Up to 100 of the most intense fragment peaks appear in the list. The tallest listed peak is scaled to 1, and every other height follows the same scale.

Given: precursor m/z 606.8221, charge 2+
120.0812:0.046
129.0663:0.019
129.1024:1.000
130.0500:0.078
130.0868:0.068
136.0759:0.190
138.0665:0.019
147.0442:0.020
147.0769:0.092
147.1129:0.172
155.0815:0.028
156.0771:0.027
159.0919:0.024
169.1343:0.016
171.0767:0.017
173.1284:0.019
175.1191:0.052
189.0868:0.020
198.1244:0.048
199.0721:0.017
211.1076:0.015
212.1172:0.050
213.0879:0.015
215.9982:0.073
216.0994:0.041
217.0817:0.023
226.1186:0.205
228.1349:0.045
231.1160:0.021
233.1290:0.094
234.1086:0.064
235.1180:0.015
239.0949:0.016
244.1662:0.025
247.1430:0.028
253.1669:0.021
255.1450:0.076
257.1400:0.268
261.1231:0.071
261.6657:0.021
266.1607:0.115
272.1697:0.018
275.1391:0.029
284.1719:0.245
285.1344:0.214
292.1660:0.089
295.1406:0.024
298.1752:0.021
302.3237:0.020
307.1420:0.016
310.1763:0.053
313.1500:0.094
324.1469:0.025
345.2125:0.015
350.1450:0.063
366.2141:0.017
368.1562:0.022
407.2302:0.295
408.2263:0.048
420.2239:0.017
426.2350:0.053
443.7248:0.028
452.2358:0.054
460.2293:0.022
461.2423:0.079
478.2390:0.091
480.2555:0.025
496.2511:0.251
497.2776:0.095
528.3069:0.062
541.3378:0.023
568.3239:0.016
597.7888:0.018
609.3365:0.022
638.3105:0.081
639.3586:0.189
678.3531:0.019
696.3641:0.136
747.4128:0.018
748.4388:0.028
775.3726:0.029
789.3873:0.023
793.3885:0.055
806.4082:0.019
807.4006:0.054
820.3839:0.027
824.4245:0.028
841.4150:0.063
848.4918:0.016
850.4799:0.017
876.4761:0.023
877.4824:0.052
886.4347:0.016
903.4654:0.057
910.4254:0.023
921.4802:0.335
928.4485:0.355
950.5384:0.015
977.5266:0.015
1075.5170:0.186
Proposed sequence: YKPQSLPDHK
Assignment confidence: secure
Also possible: none in contention
Mods: none | Formula: C55H85N15O16 | Calculated mass: 1211.6299 Da | Mass error: -0.2 ppm | Measured neutral mass: 1211.630 Da | Stretches of unproven order: Y1-K2, P7-D8
Matched peaks: 129.1024 -> y1-H2O; 921.4802 -> y8; 496.2511 -> y4; 284.1719 -> y2; 136.0759 -> imm(Y); 147.1129 -> y1; 696.3641 -> y6; 266.1607 -> y2-H2O; 313.1500 -> PQS internal; 478.2390 -> y4-H2O; 292.1660 -> b2; 638.3105 -> PQSLPD internal; 461.2423 -> y8 2+; 130.0868 -> y1-NH3; 350.1450 -> PDH internal; 903.4654 -> y8-H2O; 807.4006 -> y7-NH3; 452.2358 -> y8-H2O 2+; 426.2350 -> PQSL internal; 275.1391 -> b2-NH3; 824.4245 -> y7; 295.1406 -> PQS-H2O internal; 609.3365 -> y5; 298.1752 -> SLP internal; 678.3531 -> y6-H2O; 806.4082 -> y7-H2O

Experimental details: Organism(s): Mus musculus. Experimental condition: material: prostate; treatment: untreated; time: 8 weeks. The peptides result from digestion with trypsin. Spectra from Q Exactive, fragmentation method HCD.